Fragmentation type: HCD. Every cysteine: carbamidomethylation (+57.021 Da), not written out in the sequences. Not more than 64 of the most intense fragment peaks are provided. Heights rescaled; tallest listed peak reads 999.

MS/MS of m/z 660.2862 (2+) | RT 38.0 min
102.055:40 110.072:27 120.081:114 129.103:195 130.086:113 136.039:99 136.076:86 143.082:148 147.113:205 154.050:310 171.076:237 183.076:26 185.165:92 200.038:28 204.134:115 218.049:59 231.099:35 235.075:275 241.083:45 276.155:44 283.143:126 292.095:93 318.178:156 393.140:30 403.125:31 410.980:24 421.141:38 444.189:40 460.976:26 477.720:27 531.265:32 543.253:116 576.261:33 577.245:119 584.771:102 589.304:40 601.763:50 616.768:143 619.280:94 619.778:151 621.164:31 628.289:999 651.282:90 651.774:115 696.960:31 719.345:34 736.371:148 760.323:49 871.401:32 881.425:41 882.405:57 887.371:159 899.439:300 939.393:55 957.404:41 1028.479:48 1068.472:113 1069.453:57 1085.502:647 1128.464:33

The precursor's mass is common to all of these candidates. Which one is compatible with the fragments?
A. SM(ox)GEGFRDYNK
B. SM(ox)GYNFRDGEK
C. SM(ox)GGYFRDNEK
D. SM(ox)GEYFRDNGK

Choice D (SM(ox)GEYFRDNGK). Count the b and y ions that match: 9 for A, 8 for B, 8 for C and 15 for D.

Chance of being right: 0.99
Matched peaks: 147.113 = y1, 204.134 = y2, 318.178 = y3, 589.304 = y5, 736.371 = y6, 899.439 = y7, 1028.479 = y8, 1085.502 = y9, 543.253 = y9++, 616.768 = y10++, 235.075 = b2, 292.095 = b3, 421.141 = b4, 887.371 = b7, 444.189 = b7++, 129.103 = y1-H2O, 130.086 = y1-NH3, 719.345 = y6-NH3, 881.425 = y7-H2O, 882.405 = y7-NH3, 1068.472 = y9-NH3, 584.771 = y10-CH4SO++, 171.076 = b2-CH4SO, 403.125 = b4-H2O, 628.289 = p-CH4SO++, 651.282 = p-H2O++, 651.774 = p-NH3++, 102.055 = imm(E), 120.081 = imm(F), 136.076 = imm(Y)